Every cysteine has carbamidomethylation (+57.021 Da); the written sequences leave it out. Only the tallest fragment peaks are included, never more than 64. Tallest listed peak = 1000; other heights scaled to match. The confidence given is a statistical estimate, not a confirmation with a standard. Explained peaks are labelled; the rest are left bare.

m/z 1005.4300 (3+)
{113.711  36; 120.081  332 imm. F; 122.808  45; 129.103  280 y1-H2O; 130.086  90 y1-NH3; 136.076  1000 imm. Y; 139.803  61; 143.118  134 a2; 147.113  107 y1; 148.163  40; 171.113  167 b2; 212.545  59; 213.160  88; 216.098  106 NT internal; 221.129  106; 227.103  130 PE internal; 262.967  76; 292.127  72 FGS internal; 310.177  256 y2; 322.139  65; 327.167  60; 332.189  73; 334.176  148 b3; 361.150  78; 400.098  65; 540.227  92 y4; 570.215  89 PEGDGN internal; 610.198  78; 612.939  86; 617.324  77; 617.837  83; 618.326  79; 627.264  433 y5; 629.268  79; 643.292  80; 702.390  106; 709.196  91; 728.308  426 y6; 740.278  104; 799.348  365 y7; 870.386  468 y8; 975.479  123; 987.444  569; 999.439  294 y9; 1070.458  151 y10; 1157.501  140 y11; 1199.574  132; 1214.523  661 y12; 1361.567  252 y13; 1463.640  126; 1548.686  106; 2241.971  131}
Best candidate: AVYPEGDGNWANYNTFGSAEAATSDDYK as its M+1 isotope
Assignment confidence: 70%
Also possible: AVYPEGDGNWAN[+0.9840]YNTFGSAEAATSDDYK, 5%; AVYPEGDGN[+0.9840]WANYNTFGSAEAATSDDYK, 5%; AVYPEGDGNWANYN[+0.9840]TFGSAEAATSDDYK, 5%
Source protein: Intelectin-1 (ITLN1, Q8WWA0); Taxon: Homo sapiens; Observed mass: 3013.268 Da (M+1 peak)

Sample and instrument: Sample origin: Homo sapiens. For digestion, trypsin was used. Fragmentation method: HCD.